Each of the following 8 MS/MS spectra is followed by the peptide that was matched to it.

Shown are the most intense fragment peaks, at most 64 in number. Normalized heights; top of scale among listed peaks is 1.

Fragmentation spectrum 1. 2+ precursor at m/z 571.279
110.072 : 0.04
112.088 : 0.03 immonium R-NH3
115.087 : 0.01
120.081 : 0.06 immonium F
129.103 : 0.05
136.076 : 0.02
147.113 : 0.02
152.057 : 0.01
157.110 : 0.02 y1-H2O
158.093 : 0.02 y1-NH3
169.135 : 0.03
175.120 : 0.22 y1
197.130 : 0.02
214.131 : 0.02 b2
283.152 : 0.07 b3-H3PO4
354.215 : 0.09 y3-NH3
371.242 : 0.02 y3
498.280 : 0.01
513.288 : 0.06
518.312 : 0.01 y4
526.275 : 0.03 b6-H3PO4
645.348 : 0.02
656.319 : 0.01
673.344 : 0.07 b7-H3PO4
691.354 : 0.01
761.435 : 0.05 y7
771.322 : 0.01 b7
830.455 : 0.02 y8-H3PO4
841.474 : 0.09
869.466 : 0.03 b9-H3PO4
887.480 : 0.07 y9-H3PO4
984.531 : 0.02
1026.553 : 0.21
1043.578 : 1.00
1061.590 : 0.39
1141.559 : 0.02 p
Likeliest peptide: RGS(ph)GSVFPVR
Estimated confidence: firm

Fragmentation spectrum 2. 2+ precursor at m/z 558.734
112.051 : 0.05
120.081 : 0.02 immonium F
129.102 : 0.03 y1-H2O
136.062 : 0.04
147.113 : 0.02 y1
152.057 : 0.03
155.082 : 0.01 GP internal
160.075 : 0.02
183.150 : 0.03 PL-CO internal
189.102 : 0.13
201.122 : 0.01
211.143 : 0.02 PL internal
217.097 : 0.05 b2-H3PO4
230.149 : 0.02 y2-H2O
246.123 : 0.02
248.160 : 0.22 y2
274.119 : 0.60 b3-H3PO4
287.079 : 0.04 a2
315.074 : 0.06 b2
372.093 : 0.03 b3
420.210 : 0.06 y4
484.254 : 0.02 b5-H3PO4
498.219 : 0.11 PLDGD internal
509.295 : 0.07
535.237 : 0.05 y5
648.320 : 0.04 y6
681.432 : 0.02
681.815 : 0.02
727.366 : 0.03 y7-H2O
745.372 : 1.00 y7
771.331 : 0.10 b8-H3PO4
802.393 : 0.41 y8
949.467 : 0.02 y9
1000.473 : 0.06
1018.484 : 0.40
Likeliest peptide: S(ph)FGPLDGDTK
Estimated confidence: firm
Source protein: Uncharacterized protein (A0A913XMC5)
Protein's organism: Exaiptasia diaphana

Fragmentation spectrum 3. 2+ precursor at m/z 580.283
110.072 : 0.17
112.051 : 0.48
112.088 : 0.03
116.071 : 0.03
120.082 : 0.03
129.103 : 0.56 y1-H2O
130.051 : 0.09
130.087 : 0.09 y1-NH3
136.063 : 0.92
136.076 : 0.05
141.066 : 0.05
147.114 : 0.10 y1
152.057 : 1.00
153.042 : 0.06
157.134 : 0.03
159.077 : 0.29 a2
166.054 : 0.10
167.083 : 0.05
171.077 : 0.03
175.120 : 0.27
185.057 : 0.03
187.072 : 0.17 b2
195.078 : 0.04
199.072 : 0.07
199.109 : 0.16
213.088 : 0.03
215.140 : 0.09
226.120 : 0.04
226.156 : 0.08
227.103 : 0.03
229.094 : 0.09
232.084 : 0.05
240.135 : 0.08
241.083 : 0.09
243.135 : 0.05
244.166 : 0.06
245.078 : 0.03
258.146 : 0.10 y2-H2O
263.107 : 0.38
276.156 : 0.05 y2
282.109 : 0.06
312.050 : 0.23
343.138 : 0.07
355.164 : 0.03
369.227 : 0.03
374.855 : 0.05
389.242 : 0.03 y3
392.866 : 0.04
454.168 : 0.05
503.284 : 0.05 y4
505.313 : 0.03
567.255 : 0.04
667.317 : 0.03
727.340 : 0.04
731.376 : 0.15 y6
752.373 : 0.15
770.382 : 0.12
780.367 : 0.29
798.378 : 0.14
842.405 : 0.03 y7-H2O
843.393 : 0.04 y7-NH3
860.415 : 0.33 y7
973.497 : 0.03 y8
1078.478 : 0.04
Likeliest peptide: DAIENNNIEK
Estimated confidence: firm

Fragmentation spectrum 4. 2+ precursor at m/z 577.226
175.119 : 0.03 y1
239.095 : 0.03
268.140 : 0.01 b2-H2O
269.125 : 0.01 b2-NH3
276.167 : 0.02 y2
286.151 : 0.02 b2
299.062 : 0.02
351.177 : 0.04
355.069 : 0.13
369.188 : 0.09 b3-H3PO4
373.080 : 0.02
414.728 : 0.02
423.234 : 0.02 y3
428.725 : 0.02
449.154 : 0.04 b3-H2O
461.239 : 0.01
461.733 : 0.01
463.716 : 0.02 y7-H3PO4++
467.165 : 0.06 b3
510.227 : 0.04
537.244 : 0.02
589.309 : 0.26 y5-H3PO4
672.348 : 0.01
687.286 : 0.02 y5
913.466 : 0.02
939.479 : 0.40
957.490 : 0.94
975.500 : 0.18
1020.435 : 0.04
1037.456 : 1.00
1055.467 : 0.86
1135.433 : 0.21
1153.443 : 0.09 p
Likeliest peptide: ERT(ph)PS(ph)FTR
Estimated confidence: good
Source protein: Dystonin-like (A0A913WYD5)
Protein's organism: Exaiptasia diaphana

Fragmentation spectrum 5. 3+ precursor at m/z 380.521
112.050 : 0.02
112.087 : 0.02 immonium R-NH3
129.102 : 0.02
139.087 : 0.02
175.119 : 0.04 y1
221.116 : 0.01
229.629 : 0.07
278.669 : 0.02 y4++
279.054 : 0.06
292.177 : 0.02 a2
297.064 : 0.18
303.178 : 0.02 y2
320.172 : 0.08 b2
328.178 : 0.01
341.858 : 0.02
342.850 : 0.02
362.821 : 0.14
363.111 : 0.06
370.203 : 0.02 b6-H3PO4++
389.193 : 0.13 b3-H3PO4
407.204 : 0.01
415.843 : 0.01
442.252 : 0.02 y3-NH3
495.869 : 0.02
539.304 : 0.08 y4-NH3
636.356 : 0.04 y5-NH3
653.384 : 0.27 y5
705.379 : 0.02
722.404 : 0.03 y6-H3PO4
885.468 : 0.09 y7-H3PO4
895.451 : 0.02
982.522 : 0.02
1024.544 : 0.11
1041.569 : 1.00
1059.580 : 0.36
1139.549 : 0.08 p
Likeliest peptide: RYS(ph)PPRQR
Estimated confidence: firm

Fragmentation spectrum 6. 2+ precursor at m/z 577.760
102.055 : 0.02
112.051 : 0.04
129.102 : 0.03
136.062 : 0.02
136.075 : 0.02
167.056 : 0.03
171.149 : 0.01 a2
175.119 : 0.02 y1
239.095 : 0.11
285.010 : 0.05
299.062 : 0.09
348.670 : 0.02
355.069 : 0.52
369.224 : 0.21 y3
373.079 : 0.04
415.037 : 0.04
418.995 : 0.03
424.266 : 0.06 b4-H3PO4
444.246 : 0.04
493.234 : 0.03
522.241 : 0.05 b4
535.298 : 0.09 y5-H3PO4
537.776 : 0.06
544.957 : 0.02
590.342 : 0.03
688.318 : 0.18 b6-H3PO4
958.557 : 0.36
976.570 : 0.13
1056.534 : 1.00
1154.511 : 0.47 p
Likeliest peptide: VVRS(ph)PS(ph)PPR
Estimated confidence: good
Source protein: CWF21 domain-containing protein (A0A913WSW5)
Protein's organism: Exaiptasia diaphana

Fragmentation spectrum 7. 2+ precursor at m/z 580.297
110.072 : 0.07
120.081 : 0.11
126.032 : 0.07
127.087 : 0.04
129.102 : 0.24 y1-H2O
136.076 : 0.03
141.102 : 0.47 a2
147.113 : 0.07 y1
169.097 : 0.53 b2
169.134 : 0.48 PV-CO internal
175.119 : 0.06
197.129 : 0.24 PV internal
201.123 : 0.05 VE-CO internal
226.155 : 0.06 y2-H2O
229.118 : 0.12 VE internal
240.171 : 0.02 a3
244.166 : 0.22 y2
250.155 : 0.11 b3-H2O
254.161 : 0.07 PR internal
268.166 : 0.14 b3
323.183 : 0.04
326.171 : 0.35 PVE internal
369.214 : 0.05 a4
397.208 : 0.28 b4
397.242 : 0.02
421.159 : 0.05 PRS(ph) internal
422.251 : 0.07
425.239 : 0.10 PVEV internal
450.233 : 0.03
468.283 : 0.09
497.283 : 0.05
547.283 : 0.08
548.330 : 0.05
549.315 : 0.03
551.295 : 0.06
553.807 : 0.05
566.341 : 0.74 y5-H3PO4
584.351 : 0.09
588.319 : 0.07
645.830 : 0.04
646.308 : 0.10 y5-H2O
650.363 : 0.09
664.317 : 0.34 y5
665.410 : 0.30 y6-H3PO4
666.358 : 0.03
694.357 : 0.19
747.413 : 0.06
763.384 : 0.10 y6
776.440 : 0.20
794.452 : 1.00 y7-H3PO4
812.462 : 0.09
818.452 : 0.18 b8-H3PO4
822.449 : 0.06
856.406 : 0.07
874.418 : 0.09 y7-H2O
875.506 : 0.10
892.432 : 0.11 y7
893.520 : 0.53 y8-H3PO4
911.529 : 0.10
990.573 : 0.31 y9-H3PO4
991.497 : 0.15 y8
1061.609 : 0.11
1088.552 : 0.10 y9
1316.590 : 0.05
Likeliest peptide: APVEVPRS(ph)PK
Estimated confidence: firm
Source protein: Acetyl-CoA carboxylase (A0A913XDL4)
Protein's organism: Exaiptasia diaphana

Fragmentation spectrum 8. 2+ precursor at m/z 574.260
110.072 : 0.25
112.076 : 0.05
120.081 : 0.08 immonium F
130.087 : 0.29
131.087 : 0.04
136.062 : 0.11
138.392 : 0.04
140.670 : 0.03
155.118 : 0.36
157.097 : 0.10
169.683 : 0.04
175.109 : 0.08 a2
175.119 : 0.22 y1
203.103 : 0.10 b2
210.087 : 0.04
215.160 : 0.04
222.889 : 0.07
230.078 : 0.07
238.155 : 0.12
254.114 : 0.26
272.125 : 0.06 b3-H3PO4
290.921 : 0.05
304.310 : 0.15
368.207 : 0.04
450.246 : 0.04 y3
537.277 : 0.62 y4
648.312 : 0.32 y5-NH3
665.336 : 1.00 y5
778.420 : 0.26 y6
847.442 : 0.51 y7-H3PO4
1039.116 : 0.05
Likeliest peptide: TTS(ph)IQSFQR
Estimated confidence: firm
Source protein: GAS2-like protein 1 (A0A913YJ02)
Protein's organism: Exaiptasia diaphana

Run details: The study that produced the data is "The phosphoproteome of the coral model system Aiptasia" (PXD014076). The sample material stems from Exaiptasia diaphana. Phosphoproteomics of the sea anemone Aiptasia comparing aposymbiotic (symbiont-free) and symbiotic anemones. Conditions of this sample: material: whole anemones; extract: TiO2 phosphopeptide enrichment after high pH fractionation. Cleaved with trypsin. Fragments with a clear isotope pattern were recalculated as singly charged ions.